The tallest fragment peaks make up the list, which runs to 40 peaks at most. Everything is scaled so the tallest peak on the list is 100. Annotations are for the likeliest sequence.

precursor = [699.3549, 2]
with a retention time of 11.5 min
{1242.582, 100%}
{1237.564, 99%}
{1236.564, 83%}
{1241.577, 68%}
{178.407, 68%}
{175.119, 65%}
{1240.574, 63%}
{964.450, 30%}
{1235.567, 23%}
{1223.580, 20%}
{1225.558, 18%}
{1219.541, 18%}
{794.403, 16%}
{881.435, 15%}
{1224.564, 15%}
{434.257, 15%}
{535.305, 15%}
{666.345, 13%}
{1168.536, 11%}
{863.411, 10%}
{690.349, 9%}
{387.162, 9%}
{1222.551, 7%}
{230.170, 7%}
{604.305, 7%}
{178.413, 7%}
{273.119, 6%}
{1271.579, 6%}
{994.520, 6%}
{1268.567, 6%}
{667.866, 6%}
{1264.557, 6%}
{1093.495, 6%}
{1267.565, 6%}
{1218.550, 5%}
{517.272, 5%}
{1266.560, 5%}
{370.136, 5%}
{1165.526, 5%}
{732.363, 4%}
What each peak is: y1 +R (175.119) | y4 +LND (517.272) | y5 +S (604.305) | y6 +Q (732.363) | y7 +M (863.411) | y8 +T (964.450) | b1 +(+304.21)-E (434.257) | b2 +T (535.305) | b3 +M (666.345) | b4 +Q (794.403) | b5 +S (881.435) | b6 +L (994.520) | b8 +ND (1223.580) | y2-17 (273.119) | y3-17 (387.162) | precursor-18^2 (690.349)
Rank 1: (+304.21)-ETMQSLNDR - 99%
Modifications: a TMTpro tag on the N-terminus | Theoretical neutral mass: 1396.6941 Da | Mass error: +0.8 ppm | Intensity explained: 28% | Bond coverage: 7 of 8 | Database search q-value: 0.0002 | Observed mass: 1396.695 Da | Order not shown by the fragments: N7-D8

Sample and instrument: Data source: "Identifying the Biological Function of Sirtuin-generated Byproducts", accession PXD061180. Material from Homo sapiens was analysed. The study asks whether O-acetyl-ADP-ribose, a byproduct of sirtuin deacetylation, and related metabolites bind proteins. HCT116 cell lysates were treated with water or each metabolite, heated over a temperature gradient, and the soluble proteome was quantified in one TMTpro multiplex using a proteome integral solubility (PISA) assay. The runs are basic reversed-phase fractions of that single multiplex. Sample details: strain: HCT116; material: cell lysate; extract: soluble fraction after 48-58 °C heat gradient; multiplexed treatments: water control, O-acetyl-ADP-ribose, ADP-ribose, nicotinamide, NAD, AMP (1 mM each). Digestion of the proteins employed trypsin. Instrument: Orbitrap Fusion Lumos, HCD.